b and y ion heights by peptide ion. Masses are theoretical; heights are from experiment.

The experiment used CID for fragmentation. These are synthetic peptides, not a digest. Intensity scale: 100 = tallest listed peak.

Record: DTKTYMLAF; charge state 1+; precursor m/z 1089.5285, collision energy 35
```
#1 (974.50,30%) = y8
#2 (924.45,100%) = b8
#3 (873.45,5%) = y7
#4 (853.41,56%) = b7
#5 (745.36,2%) = y6
#6 (740.33,16%) = b6
#7 (644.31,2%) = y5
#8 (609.29,5%) = b5
#9 (481.25,2%) = y4
#10 (446.22,2%) = b4
```

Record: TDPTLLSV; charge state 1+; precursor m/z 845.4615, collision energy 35
```
#1 (728.38,58%) = b7
#2 (641.35,100%) = b6
#3 (629.39,29%) = y6
#4 (528.27,21%) = b5
#5 (431.29,2%) = y4
```

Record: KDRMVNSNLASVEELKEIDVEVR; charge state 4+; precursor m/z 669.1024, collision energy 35
```
#1 (1229.67,1%) = y10
#2 (1200.61,2%) = b21^2
#3 (1137.59,1%) = y20^2
#4 (1136.09,3%) = b20^2
#5 (1100.63,4%) = y9
#6 (1086.55,5%) = b19^2
#7 (1058.54,1%) = b9
#8 (1029.04,3%) = b18^2
#9 (1022.53,5%) = y18^2
#10 (987.55,9%) = y8
#11 (972.50,5%) = b17^2
#12 (965.51,7%) = y17^2
#13 (945.46,5%) = b8
#14 (921.99,5%) = y16^2
#15 (907.98,6%) = b16^2
#16 (864.97,26%) = y15^2
#17 (859.45,32%) = y7
#18 (849.10,32%) = y22^3
#19 (843.93,18%) = b15^2
#20 (833.76,6%) = b22^3
#21 (831.41,8%) = b7
#22 (810.76,14%) = y21^3
#23 (808.43,100%) = y14^2
#24 (800.74,13%) = b21^3
#25 (787.39,26%) = b14^2
#26 (772.91,67%) = y13^2
#27 (758.73,5%) = y20^3
#28 (757.73,6%) = b20^3
#29 (744.38,8%) = b6
#30 (730.41,23%) = y6
#31 (729.40,18%) = y12^2
#32 (724.70,16%) = b19^3
#33 (722.86,11%) = b13^2
#34 (715.05,6%) = y19^3
#35 (686.36,4%) = b18^3
#36 (682.02,5%) = y18^3
#37 (679.86,7%) = y11^2
#38 (658.34,15%) = b12^2
#39 (648.67,20%) = b17^3
#40 (644.01,12%) = y17^3
#41 (630.34,11%) = b5
#42 (617.33,22%) = y5
#43 (615.34,10%) = y10^2
#44 (608.81,9%) = b11^2
#45 (605.65,7%) = b16^3
#46 (576.98,7%) = y15^3
#47 (565.29,14%) = b10^2
#48 (562.95,3%) = b15^3
#49 (550.82,24%) = y9^2
#50 (539.29,5%) = y14^3
#51 (531.27,6%) = b4
#52 (529.77,24%) = b9^2
#53 (525.26,5%) = b14^3
#54 (515.61,14%) = y13^3
#55 (502.30,25%) = y4
#56 (494.28,9%) = y8^2
#57 (486.60,4%) = y12^3
#58 (482.25,3%) = b13^3
#59 (473.23,8%) = b8^2
#60 (439.23,2%) = b12^3
#61 (430.23,2%) = y7^2
#62 (416.21,3%) = b7^2
#63 (410.56,2%) = y10^3
#64 (403.23,6%) = y3
#65 (400.23,3%) = b3
#66 (372.69,2%) = b6^2
#67 (365.71,1%) = y6^2
#68 (353.52,1%) = b9^3
#69 (315.67,2%) = b5^2
#70 (274.19,12%) = y2
```